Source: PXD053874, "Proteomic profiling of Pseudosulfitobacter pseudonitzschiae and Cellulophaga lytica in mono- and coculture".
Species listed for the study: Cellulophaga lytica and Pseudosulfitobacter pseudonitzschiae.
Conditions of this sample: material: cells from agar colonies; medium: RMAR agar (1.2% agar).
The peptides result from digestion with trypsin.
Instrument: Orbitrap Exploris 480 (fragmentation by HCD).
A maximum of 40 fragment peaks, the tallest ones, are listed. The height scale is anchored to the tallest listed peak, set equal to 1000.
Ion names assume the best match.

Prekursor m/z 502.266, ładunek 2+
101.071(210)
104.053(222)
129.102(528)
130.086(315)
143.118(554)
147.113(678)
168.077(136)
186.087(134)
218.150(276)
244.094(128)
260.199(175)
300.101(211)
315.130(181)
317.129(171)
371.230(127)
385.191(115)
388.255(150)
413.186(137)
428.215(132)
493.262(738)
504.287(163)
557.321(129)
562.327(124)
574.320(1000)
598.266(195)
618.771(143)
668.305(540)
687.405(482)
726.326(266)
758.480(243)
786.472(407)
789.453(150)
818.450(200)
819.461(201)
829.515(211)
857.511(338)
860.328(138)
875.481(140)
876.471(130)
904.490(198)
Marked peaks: 147.113 is y1+ +K | 260.199 is y2+ +I | 388.255 is y3+ +Q | 574.320 is y5+ +AD | 687.405 is y6+ +L | 818.450 is y7+ +M | 875.481 is y8+ +G | 186.087 is b2+ +QG | 317.129 is b3+ +M | 129.102 is y1-H2O+ | 130.086 is y1-NH3+ | 371.230 is y3-NH3+ | 168.077 is b2-H2O+ | 300.101 is b3-NH3+ | 413.186 is b4-NH3+ | 598.266 is b6-H2O+ | 726.326 is b7-H2O+ | 101.071 is a1+ | 493.262 is parent-H2O++ | 244.094 is internal DQ | 315.130 is internal ADQ | 428.215 is internal LADQ | 104.053 is imm. M
ID: QGMLADQIK
Confidence in the match: 0.99
Modified residues: none
Formula: C42H74N12O14S
Calculated mass: 1002.5168 Da
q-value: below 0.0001
From protein: DUF2892 domain-containing protein (Celly_0167, F0RGH7)
Position in protein: 154-162
Organism: Cellulophaga lytica
Neutral mass: 1002.517 Da